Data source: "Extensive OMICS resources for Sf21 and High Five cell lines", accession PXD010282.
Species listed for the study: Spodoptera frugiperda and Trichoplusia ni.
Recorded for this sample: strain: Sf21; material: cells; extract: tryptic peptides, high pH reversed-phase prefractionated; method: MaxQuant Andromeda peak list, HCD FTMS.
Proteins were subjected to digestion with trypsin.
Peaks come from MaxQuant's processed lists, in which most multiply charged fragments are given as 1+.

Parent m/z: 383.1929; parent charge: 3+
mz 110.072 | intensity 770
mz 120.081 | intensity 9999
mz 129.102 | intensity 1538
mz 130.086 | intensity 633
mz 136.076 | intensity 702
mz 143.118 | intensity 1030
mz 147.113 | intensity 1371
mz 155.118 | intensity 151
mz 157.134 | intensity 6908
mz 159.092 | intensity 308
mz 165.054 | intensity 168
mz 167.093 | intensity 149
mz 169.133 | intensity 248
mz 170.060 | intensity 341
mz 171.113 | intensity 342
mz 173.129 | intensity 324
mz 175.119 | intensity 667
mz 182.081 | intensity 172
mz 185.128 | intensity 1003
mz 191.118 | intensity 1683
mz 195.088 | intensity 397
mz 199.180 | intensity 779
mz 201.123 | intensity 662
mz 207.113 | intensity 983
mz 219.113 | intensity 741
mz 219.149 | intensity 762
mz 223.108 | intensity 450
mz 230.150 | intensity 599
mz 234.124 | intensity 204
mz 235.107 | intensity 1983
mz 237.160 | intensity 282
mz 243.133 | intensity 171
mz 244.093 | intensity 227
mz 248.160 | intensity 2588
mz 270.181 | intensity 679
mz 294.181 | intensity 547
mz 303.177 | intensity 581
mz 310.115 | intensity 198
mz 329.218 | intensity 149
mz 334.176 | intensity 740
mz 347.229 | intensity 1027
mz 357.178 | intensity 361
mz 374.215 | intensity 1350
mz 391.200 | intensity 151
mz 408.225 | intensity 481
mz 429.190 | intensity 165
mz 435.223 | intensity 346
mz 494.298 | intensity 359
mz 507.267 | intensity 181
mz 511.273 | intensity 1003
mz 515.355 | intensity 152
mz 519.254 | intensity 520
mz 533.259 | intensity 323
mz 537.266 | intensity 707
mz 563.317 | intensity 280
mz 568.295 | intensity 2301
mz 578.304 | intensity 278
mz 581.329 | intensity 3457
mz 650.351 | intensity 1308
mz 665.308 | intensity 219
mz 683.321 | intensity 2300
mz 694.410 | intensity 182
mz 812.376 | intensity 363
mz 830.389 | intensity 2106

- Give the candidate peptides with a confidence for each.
  FAVFDGHAGAR, 0.99

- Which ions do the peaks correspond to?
  y_1 at 175.119, y_3 at 303.177, y_4 at 374.215, y_5 at 511.273, y_6 at 568.295, y_7 at 683.321, y_8 at 830.389, b_2 at 219.113, y_7-H2O at 665.308, y_8-H2O at 812.376, a_2 at 191.118, internal-DGH at 310.115, Imm-H at 110.072, Imm-F at 120.081

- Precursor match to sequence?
  Taking 383.1930 as the calculated m/z, the error equals -0.1 ppm.

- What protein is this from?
  Protein phosphatase 1B (LOC118275876, A0A2H1V8M8, Spodoptera frugiperda), residues 56 to 66; number of other genes with the same peptide: 1.

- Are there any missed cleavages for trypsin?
  Missed sites: 0.

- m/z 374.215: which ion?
  Ion y_4 is the peak at m/z 374.215: the last 4 residues (AGAR), charge 1+.